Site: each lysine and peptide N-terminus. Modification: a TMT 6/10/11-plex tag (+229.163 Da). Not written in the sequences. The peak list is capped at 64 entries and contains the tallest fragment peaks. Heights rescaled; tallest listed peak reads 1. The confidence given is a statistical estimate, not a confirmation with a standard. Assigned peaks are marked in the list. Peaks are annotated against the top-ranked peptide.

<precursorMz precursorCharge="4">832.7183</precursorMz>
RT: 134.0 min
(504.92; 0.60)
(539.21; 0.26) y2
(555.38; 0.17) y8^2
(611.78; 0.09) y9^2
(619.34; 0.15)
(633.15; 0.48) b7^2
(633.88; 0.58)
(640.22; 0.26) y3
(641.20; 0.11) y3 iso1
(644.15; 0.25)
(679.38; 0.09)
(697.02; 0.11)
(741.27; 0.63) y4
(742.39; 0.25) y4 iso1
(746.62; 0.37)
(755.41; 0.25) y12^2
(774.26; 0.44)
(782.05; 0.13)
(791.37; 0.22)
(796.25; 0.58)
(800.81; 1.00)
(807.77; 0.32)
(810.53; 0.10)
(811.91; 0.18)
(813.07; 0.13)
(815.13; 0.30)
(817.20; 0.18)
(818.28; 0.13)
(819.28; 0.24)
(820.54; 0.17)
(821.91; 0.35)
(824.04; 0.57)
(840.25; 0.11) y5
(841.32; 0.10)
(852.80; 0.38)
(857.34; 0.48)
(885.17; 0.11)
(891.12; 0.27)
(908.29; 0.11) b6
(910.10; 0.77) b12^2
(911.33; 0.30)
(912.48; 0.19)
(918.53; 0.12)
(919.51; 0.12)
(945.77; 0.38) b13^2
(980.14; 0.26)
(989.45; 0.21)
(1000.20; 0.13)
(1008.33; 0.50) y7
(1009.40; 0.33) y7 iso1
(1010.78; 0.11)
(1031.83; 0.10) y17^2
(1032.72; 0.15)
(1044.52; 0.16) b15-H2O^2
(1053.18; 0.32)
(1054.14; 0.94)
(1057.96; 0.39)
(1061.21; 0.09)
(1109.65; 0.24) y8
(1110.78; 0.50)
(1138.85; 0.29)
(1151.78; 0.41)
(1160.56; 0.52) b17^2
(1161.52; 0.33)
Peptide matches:
  TFTVTEKPEVIDASELTPAVTTYK, 0.99
Mods: only the fixed ones | Formula: C143[13C]12H250N29[15N]3O47 | Precursor mass error: -0.9 ppm | Share of listed intensity explained: 30% | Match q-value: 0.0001 | Protein's organism: Streptococcus sp. | Measured neutral mass: 3326.844 Da | Order not shown by the fragments: T1-E6, P8-D12, S14-E15, P18-A19, Y23-K24

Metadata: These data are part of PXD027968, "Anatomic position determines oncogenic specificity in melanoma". Sample from Homo sapiens. Cell lysis, anti-V5 immunoprecipitation on Protein G beads, on-bead trypsin/LysC digestion, TMT11-plex labelling, high-pH reversed-phase fractionation into 4 fractions; EASY-nLC 1200 with Orbitrap Fusion Lumos, MS3 SPS. Sample details: strain: WM3918; material: melanoma cells; genotype: CRKL overexpression; extract: anti-V5 immunoprecipitation; multiplexed groups: V5-tagged CRKL bait (6 replicates) and untagged CRKL control (5 replicates). Enzyme: trypsin. The fragmentation method was CID, and the measurements were made on Orbitrap Fusion Lumos. Expect fragment mass errors of up to 0.5 m/z.